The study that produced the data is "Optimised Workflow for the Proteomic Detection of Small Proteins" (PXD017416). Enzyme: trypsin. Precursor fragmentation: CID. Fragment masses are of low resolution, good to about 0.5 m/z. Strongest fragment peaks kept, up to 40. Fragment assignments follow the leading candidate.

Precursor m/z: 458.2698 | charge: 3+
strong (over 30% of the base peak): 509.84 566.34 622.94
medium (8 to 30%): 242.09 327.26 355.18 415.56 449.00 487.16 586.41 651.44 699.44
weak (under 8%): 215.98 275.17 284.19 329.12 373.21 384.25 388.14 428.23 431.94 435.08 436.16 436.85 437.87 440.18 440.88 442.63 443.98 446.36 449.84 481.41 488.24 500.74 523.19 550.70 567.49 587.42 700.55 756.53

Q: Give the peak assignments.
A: 566.34 = y10(2+) | 509.84 = y9(2+) | 622.94 = y11(2+) | 415.56 = y11(3+) | 651.44 = y12(2+) | 242.09 = b3 | 327.26 = a4 | 355.18 = b4 | 481.41 = y8(2+) | 431.94 = y7(2+) | 373.21 = y3

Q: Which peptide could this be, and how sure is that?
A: AGILGVGRYIPEK 0.99

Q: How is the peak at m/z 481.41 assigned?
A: The ion y8(2+) accounts for m/z 481.41: the last 8 residues (VGRYIPEK), charge 2+.